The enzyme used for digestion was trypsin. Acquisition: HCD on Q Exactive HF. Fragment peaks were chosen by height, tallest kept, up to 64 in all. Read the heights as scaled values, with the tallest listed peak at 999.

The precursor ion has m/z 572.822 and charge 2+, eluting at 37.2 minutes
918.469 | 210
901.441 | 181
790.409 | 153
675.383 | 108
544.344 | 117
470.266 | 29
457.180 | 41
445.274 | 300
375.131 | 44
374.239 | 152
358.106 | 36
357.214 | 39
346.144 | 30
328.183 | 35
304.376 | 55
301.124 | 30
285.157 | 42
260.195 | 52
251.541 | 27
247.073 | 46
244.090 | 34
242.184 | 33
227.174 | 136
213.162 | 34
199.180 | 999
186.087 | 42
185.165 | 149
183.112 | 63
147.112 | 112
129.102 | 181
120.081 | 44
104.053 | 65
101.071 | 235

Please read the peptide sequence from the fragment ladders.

A precursor at m/z 572.822 with charge 2+ means a neutral mass of 1143.629 Da.

With water plus a proton (19.018) as the starting point, the y ladder from the C-terminus reads:
y1 147.112: +128.094 = K
y2 260.195: +113.083 = L/I
y3 374.239: +114.044 = N
y4 445.274: +71.035 = A
y5 544.344: +99.070 = V
y6 675.383: +131.039 = M
y7 790.409: +115.026 = D
y8 918.469: +128.060 = Q
End of the y ladder to MH+: 226.17 = perhaps L/I + L/I

So far the sequence reads <gap 226.17>QDMVANLK, with masses in place of the unread parts. L = Leu or Ile.

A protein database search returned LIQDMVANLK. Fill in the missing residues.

226.17: LI, 226.168 by calculation
The whole peptide comes to 1143.632 Da, against 1143.629 measured.

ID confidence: 99%
Ion assignments: 101.07 Q immonium; 104.05 M immonium; 129.10 y1-H2O; 147.11 y1; 186.09 internal AN; 199.18 a2; 227.17 b2; 242.18 y2-H2O; 244.09 internal QD; 247.07 internal DM; 260.20 y2; 285.16 internal VAN; 346.14 internal DMV; 357.21 y3-NH3; 374.24 y3; 375.13 internal QDM; 445.27 y4; 544.34 y5; 675.38 y6; 790.41 y7; 901.44 y8-NH3; 918.47 y8